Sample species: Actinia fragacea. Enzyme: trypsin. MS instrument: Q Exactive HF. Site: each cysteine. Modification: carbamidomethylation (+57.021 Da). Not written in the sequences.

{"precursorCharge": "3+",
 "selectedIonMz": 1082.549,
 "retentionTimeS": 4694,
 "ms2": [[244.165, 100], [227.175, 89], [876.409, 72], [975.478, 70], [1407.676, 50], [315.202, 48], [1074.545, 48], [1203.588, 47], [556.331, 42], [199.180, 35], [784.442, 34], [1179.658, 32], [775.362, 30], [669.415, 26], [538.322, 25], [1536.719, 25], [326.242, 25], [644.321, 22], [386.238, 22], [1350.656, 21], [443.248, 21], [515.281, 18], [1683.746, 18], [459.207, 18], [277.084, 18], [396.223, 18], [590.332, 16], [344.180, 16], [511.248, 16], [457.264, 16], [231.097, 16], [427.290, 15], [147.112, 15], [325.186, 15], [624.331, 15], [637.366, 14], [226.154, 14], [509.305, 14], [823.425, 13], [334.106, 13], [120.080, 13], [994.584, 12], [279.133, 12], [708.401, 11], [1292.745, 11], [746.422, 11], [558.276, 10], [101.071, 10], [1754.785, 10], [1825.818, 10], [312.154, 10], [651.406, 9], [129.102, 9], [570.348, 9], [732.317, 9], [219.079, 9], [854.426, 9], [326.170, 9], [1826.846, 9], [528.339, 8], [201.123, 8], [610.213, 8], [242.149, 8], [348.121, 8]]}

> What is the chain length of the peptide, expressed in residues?
The peptide is 30 residues long.

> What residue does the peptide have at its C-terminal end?
Lysine (K)

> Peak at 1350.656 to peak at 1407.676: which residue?
Taking the difference yields 57.020, in agreement with glycine (G), residue mass 57.021.

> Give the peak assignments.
{"y1 +K": 147.112, "y2 +P": 244.165, "y3 +A": 315.202, "y4 +A": 386.238, "y5 +E": 515.281, "y6 +E": 644.321, "y7 +M": 775.362, "y8 +T": 876.409, "y9 +V": 975.478, "y10 +V": 1074.545, "y11 +E": 1203.588, "y12 +F": 1350.656, "y13 +G": 1407.676, "y14 +E": 1536.719, "y15 +M(ox)": 1683.746, "y16 +A": 1754.785, "y17 +A": 1825.818, "b2 +IL": 227.175, "b3 +V": 326.242, "b4 +T": 427.290, "b5 +E": 556.331, "b6 +I": 669.415, "b7 +D": 784.442, "b9 +PI": 994.584, "b11 +NA": 1179.658, "b12 +L": 1292.745, "y1-H2O": 129.102, "y2-H2O": 226.154, "b5-H2O": 538.322, "b6-H2O": 651.406, "a2": 199.180, "a5": 528.339, "int(VT)": 201.123, "int(AM(ox))": 219.079, "int(TE)": 231.097, "int(LQ)": 242.149, "int(M(ox)E)": 277.084, "int(PIN)": 325.186, "int(IDP)": 326.170, "int(M(ox)EG)": 334.106, "int(TEI)": 344.180, "int(AM(ox)E)": 348.121, "int(PINA)": 396.223, "int(LVTE)": 443.248, "int(TEID)": 459.207, "int(PINAL)": 509.305, "int(PINALQ)": 637.366, "imm Q": 101.071, "imm F": 120.080}

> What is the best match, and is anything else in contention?
ILVTEIDPINALQAAM(ox)EGFEVVTMEEAAPK
ID confidence: 0.99

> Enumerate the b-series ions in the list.
b2, b3, b4, b5, b6, b7, b9, b11 and b12.

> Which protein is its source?
Adenosylhomocysteinase (LOC116299112, A0A6P8I4X0, Actinia tenebrosa), residues 242 to 271.

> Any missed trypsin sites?
None present.